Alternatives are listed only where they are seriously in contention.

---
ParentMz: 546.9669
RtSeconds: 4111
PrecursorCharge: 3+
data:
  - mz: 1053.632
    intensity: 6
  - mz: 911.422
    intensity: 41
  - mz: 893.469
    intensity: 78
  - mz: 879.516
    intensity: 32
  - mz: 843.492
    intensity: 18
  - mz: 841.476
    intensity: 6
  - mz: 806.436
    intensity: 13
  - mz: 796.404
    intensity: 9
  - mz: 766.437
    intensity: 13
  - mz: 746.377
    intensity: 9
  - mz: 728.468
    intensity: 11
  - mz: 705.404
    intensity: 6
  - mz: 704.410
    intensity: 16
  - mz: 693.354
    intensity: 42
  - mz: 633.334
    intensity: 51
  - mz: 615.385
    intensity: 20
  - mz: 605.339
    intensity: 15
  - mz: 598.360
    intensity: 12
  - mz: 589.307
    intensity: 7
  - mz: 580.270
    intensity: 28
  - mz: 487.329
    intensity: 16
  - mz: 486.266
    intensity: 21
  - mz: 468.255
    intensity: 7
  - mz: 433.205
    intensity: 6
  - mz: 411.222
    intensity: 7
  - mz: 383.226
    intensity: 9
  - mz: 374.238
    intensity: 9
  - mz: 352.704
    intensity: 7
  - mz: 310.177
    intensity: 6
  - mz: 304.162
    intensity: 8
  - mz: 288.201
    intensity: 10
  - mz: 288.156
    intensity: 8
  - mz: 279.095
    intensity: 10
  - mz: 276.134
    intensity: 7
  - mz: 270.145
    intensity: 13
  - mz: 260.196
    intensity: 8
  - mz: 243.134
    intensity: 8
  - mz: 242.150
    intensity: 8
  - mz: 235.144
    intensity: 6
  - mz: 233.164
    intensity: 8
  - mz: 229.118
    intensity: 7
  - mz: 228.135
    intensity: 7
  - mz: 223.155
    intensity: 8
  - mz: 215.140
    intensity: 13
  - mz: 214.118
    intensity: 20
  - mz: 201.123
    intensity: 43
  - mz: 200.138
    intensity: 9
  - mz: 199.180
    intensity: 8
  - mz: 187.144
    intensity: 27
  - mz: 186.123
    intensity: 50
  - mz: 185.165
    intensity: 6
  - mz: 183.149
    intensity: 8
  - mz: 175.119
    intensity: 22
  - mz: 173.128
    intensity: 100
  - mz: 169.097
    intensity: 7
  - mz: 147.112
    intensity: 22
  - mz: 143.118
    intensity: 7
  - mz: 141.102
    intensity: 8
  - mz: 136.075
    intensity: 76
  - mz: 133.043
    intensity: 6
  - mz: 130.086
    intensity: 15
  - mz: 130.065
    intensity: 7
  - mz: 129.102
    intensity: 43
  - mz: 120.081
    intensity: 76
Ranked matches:
- RVETFYDIQLNIK | confident
Mass error: +0.7 ppm; Explained intensity: 39%; Bonds covered: 9 of 12; Neutral mass: 1637.879 Da
Ions assigned:
y1 +K 147.112
y2 +I 260.196
y3 +N 374.238
y4 +L 487.329
y5 +Q 615.385
y6 +I 728.468
y7 +D 843.492
b4 486.266
b5 +F 633.334
b6 +Y 796.404
b7 +D 911.422
y1-H2O 129.102
y1-NH3 130.086
y5-NH3 598.360
b2-NH3++ 120.081
b4-H2O 468.255
a5 605.339
imm Y 136.075

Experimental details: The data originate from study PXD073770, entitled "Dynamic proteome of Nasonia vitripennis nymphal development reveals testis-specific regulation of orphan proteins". Organism of origin: Nasonia vitripennis. The digestion used trypsin. Spectrometer: Q Exactive HF.